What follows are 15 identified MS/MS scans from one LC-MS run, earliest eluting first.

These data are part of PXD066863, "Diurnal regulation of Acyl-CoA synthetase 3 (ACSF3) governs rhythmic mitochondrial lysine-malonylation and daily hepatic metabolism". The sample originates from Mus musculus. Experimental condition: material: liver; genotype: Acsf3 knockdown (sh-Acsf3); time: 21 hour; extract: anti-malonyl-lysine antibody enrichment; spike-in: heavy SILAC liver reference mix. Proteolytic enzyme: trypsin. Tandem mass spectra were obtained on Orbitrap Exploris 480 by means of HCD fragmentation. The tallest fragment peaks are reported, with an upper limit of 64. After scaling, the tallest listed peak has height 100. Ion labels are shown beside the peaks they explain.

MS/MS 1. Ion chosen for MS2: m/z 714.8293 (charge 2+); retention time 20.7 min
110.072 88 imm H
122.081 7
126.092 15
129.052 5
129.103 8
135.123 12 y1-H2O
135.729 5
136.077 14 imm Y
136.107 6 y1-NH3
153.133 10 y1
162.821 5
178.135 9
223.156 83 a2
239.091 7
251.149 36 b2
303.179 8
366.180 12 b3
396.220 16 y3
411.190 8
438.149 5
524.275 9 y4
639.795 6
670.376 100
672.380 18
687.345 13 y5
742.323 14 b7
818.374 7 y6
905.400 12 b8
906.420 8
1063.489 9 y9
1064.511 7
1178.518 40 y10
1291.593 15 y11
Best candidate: HIDSASMYQNEK[Label:13C(6)] (99%)
Modifications: a heavy SILAC label on K12
Neutral mass: 1427.644 Da

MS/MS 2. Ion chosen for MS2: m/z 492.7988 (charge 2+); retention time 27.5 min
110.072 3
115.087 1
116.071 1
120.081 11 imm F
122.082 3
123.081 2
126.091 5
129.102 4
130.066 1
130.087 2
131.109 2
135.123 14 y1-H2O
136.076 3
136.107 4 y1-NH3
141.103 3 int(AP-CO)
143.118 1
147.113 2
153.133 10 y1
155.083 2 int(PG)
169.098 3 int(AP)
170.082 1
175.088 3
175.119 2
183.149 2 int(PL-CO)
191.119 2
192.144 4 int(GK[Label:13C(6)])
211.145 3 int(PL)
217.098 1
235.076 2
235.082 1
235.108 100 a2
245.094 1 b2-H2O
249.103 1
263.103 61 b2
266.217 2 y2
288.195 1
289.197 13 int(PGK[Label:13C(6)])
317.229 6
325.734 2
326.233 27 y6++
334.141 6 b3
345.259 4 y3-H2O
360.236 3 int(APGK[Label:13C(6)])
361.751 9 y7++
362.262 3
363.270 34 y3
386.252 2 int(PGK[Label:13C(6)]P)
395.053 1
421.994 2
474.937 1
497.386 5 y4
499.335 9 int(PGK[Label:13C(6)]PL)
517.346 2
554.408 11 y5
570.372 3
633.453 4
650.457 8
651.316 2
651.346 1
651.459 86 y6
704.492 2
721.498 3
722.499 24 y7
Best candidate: DFAPGK[Label:13C(6)]PLK[Label:13C(6)] (99%)
Modifications: a heavy SILAC label on K6 and a heavy SILAC label on K9
Neutral mass: 983.583 Da

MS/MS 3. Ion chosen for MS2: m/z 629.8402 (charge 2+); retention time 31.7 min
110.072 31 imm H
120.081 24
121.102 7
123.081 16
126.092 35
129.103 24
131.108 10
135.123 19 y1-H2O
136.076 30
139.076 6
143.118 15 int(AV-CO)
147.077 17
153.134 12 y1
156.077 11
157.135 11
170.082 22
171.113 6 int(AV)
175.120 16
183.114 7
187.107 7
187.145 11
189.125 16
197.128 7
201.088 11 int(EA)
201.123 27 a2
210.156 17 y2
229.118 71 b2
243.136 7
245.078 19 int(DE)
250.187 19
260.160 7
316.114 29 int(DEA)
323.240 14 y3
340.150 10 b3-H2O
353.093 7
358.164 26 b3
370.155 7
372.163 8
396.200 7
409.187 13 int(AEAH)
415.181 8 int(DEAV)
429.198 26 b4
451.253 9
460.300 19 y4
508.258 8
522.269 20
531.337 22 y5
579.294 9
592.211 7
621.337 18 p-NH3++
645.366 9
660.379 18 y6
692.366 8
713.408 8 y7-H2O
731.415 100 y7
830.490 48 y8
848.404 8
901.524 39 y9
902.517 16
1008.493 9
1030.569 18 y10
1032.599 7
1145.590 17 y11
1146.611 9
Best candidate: LDEAVAEAHLGK[Label:13C(6)] (99%)
Modifications: a heavy SILAC label on K12
Neutral mass: 1257.666 Da

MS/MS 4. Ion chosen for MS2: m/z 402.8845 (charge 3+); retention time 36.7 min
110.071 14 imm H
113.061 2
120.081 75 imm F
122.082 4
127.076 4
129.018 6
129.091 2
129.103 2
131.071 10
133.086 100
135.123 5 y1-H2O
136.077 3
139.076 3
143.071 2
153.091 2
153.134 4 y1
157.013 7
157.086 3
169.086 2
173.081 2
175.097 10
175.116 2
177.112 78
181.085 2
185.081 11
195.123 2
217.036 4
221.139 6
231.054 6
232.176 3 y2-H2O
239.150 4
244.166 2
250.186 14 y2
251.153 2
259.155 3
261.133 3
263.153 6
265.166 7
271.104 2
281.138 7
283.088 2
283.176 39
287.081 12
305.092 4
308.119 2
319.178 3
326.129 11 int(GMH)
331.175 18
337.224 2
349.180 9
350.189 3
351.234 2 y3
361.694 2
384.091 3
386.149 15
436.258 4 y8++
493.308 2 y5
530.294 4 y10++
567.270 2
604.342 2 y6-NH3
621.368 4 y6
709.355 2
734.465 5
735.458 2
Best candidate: FGMHLQAATPK[Label:13C(6)] (95%)
Modifications: a heavy SILAC label on K11
Neutral mass: 1205.632 Da

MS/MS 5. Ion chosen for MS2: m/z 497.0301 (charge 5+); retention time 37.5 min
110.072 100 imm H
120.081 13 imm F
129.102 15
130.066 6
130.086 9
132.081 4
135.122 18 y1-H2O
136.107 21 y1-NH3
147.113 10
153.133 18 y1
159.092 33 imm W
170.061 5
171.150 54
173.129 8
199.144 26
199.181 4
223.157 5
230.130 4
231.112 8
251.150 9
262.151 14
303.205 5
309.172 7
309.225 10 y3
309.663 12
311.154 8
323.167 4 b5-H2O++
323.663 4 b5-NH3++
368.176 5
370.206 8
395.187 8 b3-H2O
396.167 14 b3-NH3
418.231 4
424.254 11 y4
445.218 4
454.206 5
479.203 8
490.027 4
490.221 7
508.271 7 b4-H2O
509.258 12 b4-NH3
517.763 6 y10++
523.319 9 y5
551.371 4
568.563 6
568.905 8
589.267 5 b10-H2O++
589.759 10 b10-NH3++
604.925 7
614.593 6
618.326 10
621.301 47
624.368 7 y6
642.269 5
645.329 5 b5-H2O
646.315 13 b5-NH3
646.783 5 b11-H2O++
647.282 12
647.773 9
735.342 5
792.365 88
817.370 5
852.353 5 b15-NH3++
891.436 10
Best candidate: QFHLHWGSSDDHGSEHTVDGVK[Label:13C(6)] (90%)
Modifications: a heavy SILAC label on K22
Neutral mass: 2480.114 Da

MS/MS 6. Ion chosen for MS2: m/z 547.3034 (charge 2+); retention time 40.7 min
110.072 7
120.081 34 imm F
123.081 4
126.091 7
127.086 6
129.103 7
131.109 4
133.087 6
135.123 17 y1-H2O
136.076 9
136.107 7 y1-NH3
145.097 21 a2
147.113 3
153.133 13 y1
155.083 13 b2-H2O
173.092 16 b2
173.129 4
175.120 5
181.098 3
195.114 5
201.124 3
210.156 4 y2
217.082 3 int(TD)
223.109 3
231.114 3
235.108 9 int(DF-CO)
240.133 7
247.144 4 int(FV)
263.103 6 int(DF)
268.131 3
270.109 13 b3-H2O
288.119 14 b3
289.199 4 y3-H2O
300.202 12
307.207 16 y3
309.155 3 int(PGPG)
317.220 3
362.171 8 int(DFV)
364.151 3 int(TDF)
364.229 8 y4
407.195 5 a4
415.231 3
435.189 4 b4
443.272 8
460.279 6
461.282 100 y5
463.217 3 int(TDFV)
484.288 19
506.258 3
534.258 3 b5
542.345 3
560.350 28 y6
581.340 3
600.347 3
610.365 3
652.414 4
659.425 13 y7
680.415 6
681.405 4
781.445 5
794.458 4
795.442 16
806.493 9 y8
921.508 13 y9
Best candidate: ATDFVVPGPGK[Label:13C(6)] (99%)
Modifications: a heavy SILAC label on K11
Neutral mass: 1092.592 Da

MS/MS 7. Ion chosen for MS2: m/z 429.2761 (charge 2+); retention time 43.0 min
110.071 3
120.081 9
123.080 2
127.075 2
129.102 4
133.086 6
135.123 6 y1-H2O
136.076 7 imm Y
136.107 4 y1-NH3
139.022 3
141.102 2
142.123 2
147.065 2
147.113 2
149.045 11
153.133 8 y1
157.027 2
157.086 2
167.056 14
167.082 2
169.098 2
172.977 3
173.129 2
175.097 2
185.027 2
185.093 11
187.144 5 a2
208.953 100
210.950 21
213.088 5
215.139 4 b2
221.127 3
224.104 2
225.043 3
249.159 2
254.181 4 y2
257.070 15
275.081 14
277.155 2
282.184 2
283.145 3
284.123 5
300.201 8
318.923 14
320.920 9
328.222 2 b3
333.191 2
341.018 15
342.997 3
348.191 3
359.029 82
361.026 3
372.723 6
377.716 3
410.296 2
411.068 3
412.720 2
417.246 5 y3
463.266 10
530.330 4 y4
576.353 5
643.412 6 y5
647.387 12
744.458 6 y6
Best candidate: LTILYTK[Label:13C(6)] (90%)
Modifications: a heavy SILAC label on K7
Neutral mass: 856.538 Da

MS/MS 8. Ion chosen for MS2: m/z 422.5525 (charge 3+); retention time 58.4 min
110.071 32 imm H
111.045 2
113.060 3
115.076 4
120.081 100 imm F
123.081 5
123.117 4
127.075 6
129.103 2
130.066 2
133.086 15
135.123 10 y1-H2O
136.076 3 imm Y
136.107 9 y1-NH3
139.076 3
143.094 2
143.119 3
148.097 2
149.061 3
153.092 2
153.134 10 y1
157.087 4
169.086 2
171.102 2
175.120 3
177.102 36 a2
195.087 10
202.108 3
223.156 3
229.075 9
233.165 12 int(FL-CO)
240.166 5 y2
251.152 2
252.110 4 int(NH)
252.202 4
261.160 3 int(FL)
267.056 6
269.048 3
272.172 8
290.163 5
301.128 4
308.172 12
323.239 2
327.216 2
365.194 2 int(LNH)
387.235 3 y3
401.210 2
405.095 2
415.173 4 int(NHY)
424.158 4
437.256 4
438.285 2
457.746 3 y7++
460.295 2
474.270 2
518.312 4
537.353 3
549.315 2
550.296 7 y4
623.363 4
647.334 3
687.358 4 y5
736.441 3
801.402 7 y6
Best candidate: GFFLNHYFSK[Label:13C(6)] (95%)
Modifications: a heavy SILAC label on K10
Neutral mass: 1264.636 Da

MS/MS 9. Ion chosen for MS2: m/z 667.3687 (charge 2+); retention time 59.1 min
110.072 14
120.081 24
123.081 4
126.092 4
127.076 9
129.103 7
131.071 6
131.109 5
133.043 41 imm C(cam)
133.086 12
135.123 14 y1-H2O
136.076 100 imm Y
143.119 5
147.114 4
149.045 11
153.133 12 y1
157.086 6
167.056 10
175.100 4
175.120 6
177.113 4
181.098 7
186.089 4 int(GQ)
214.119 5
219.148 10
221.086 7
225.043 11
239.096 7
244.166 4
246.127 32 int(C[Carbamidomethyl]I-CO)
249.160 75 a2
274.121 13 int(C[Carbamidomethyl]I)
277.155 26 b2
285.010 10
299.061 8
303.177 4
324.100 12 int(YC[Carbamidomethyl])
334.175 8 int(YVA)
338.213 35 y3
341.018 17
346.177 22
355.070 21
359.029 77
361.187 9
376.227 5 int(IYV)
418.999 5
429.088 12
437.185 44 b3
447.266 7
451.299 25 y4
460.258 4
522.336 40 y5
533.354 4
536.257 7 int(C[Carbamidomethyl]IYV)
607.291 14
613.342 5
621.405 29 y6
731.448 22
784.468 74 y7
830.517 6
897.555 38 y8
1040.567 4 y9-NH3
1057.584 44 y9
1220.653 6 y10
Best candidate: LYC[Carbamidomethyl]IYVAIGQK[Label:13C(6)] (99%)
Modifications: carbamidomethylation on C3 and a heavy SILAC label on K11
Neutral mass: 1332.723 Da

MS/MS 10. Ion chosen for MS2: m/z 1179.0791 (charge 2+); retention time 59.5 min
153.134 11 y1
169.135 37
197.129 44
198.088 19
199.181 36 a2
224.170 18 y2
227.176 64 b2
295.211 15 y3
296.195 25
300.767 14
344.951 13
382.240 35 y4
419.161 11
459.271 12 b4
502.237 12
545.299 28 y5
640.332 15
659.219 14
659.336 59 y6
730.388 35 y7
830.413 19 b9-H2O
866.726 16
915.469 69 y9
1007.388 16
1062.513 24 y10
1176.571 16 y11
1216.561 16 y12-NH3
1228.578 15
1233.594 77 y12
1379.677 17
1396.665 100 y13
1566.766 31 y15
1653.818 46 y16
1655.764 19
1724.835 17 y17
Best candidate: ILMTSSASGIYGNFGQANYSAAK[Label:13C(6)] (99%)
Modifications: a heavy SILAC label on K23
Neutral mass: 2356.144 Da

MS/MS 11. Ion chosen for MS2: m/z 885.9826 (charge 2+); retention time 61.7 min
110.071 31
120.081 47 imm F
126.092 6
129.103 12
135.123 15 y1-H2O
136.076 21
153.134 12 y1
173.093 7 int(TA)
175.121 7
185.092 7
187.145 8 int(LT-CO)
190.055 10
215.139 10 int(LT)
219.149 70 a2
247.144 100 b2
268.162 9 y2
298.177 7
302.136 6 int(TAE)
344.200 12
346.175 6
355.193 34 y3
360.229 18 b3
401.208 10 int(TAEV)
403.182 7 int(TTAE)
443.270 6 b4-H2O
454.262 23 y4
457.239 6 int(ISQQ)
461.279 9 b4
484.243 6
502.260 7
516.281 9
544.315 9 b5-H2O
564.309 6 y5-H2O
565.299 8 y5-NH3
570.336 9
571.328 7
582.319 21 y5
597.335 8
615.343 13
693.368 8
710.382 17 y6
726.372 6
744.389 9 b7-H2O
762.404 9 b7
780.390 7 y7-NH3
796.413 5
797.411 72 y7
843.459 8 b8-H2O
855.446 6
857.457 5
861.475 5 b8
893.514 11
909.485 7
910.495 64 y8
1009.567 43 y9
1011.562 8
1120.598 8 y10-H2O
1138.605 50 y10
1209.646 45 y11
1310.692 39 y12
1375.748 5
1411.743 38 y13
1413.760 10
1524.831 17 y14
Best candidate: VFLTTAEVISQQVSDK[Label:13C(6)] (99%)
Modifications: a heavy SILAC label on K16
Neutral mass: 1769.951 Da

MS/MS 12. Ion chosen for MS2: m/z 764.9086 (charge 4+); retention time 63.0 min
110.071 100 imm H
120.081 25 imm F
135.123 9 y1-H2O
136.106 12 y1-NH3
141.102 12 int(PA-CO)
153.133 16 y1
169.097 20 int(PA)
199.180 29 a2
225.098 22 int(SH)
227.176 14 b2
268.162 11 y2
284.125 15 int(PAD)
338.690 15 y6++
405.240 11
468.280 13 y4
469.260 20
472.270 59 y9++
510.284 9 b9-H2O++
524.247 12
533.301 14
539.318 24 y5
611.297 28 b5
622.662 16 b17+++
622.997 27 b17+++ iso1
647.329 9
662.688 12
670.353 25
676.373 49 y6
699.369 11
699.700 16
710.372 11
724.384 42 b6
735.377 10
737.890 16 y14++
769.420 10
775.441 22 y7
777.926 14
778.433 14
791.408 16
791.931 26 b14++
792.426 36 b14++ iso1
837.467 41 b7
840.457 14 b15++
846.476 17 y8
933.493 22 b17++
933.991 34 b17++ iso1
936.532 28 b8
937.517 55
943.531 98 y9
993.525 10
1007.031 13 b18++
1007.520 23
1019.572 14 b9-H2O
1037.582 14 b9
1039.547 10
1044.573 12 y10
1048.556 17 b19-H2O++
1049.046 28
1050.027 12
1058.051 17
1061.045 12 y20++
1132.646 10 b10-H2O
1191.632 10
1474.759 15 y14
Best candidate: LLSHC[Carbamidomethyl]LLVTLASHHPADFTPAVHASLDK[Label:13C(6)] (99%)
Modifications: carbamidomethylation on C5 and a heavy SILAC label on K28
Neutral mass: 3055.605 Da

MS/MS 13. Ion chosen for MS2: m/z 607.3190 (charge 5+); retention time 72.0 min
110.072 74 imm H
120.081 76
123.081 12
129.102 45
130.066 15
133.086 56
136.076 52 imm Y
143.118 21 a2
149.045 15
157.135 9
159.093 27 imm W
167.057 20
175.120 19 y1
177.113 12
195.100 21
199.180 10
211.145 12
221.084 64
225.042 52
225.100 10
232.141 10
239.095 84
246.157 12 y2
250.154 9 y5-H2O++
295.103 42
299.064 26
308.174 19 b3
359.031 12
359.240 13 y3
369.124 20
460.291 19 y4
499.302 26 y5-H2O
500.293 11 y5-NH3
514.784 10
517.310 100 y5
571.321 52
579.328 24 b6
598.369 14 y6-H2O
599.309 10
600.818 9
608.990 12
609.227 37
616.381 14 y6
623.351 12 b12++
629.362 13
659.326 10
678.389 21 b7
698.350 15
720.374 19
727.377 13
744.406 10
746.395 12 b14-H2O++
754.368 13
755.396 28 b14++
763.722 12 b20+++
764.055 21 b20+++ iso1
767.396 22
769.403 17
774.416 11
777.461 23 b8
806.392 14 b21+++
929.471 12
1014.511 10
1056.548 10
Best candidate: GIHSLAVVLMHSYTWAQHEQQVGTLAR (99%)
Modifications: none
Neutral mass: 3031.559 Da

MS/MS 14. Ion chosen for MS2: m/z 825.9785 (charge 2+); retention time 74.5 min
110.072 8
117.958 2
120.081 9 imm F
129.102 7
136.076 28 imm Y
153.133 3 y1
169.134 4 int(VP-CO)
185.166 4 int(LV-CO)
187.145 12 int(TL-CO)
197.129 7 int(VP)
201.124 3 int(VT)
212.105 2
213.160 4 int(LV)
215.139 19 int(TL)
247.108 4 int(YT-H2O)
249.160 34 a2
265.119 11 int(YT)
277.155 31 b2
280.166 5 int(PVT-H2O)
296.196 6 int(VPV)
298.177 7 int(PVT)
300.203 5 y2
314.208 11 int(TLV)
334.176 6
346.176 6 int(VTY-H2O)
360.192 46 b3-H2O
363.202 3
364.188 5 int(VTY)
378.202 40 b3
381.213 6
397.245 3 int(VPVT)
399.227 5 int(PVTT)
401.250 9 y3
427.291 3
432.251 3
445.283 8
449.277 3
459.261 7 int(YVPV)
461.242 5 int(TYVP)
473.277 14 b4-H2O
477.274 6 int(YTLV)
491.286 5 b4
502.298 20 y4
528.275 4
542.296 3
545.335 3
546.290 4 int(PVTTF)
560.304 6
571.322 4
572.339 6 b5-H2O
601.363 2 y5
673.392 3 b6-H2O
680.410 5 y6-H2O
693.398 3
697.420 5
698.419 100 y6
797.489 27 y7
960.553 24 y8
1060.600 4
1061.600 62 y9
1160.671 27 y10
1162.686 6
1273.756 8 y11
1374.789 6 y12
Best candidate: LYTLVTYVPVTTFK[Label:13C(6)] (99%)
Modifications: a heavy SILAC label on K14
Neutral mass: 1649.942 Da

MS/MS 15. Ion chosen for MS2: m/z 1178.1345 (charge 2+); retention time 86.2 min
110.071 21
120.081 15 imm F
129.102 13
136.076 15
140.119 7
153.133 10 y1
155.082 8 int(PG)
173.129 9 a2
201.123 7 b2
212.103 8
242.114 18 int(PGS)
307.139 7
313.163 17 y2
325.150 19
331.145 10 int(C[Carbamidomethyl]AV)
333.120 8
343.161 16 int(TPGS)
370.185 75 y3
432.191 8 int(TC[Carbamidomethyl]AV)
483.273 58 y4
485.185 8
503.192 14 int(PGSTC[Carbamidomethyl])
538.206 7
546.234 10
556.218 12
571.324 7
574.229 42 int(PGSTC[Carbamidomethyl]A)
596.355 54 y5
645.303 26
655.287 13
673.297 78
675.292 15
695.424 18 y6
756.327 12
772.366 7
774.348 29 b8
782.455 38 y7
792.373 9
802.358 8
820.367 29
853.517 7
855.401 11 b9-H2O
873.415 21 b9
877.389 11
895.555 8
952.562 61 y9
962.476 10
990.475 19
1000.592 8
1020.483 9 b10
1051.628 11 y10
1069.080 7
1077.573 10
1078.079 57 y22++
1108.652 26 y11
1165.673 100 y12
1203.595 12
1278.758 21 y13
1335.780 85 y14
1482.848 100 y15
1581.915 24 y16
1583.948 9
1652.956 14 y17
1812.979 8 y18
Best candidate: VTPGSTC[Carbamidomethyl]AVFGLGGVGLSVIIGC[Carbamidomethyl]K[Label:13C(6)] (99%)
Modifications: carbamidomethylation on C7, carbamidomethylation on C23 and a heavy SILAC label on K24
Neutral mass: 2354.254 Da